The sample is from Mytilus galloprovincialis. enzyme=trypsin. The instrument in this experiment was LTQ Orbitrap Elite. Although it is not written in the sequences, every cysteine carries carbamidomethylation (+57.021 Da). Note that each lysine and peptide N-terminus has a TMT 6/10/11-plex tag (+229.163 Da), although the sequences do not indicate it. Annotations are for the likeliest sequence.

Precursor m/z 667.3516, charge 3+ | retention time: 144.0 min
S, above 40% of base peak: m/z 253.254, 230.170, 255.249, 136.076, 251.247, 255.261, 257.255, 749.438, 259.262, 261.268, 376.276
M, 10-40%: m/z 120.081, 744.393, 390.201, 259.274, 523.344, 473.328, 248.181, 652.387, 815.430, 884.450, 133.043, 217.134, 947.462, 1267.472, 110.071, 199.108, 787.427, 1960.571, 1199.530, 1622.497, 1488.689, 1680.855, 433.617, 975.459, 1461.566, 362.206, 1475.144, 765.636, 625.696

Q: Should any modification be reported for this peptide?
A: No modifications to list.

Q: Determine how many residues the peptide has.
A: Its length is 13 residues.

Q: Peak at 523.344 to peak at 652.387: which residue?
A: The difference is 129.043, which corresponds to glutamate (E), residue mass 129.043.

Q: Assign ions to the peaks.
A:
376.276: y1 +K
523.344: y2 +F
652.387: y3 +E
749.438: y4 +P
390.201: b1 +C
744.393: b5
815.430: b6 +A
975.459: b7 +C
362.206: a1
947.462: a7
120.081: Imm-F
133.043: Imm-C(cam)
136.076: Imm-Y
230.170: intact tag

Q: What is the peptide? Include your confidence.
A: CPLSGACYLPEFK
Assignment confidence: 99%

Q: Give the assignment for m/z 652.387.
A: m/z 652.387: y3, the last 3 residues (EFK), charge 1+.

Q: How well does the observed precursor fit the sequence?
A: A theoretical m/z of 667.3510 puts the error at +0.8 ppm.

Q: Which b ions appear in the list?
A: b1, b5, b6 and b7.

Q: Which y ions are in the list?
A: y1, y2, y3 and y4.